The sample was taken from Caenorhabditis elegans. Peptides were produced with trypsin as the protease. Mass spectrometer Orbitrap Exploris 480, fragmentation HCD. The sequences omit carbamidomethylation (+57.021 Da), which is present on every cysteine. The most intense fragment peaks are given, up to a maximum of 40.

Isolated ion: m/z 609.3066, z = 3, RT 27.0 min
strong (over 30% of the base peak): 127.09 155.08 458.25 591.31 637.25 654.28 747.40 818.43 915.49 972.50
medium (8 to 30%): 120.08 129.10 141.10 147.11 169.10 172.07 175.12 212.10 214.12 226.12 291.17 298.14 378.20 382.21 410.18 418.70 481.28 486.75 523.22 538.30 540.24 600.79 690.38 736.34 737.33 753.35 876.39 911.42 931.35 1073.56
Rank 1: NGPEAANVTGPAGVNVSGSK (99%)
PTMs: none
Formula: C75H124N24O29
Theoretical neutral mass: 1824.8966 Da
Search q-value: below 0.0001
Protein's organism: Caenorhabditis elegans
Observed mass: 1824.898 Da
Stretches of unproven order: N1-G2, P3-A6, N15-V16, G18-S19
Fragment annotation:
ion	m/z
y8	747.40
y10++	458.25
y11	972.50
y10	915.49
y9	818.43
y6	591.31
b7	654.28
b7-NH3	637.25
int GP	155.08
int GP-CO	127.09
y1-H2O	129.10
int PAGVNV	538.30
y11++	486.75
int GPA	226.12
y12	1073.56
y4	378.20
b8	753.35
y7	690.38
y3	291.17
b2	172.07
y1	147.11
b10	911.42
int PA	169.10
int PA-CO	141.10
b6	540.24
b6-NH3	523.22
int NV	214.12